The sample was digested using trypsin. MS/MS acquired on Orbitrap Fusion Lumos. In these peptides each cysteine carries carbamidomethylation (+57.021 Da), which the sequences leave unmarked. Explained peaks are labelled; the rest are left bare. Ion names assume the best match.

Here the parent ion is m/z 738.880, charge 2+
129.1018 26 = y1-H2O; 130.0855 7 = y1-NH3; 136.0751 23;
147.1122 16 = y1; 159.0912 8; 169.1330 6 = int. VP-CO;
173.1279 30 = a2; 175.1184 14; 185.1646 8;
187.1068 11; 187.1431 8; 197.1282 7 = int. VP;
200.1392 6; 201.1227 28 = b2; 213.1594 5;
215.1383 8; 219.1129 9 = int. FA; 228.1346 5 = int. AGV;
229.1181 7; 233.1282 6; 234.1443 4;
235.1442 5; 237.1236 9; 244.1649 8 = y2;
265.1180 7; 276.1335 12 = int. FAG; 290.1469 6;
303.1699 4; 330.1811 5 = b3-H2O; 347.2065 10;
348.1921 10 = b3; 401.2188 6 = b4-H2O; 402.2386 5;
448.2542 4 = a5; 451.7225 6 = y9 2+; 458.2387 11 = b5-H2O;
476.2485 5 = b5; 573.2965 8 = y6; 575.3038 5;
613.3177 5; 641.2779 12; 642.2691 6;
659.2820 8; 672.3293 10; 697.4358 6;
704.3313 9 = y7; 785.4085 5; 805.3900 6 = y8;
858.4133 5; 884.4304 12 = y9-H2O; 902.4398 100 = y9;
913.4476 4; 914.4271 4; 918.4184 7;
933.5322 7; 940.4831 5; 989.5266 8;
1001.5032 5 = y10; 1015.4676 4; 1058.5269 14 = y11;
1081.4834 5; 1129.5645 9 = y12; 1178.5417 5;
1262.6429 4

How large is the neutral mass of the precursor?
Result 1475.745 Da; calc: (m/z − 1.00728) × 2.

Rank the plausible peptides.
1. SLFAGVPTMGGNTPK, 99%